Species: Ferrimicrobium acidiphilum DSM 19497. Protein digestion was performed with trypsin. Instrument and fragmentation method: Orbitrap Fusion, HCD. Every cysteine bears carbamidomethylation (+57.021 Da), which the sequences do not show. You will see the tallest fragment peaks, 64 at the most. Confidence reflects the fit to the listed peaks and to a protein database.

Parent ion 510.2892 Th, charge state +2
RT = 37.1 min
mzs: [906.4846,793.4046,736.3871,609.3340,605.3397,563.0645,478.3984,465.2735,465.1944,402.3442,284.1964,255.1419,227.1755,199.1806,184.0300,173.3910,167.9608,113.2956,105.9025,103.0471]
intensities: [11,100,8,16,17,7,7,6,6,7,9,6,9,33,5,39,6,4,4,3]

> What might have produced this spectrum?
LLGMSFVPR
Confidence: very strong, 99%

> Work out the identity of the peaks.
- y5, 605.34
- y6, 736.39
- y7, 793.40
- y8, 906.48
- b2, 227.18
- b3, 284.20
- y2-17, 255.14
- a2, 199.18

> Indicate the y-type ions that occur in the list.
y5, y6, y7 and y8.

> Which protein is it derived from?
Galactose-1-phosphate uridylyltransferase (galT, A0A0D8FXY7), residues 168 to 176.

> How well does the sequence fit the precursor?
The computed m/z is 510.2890; the error is therefore +0.5 ppm.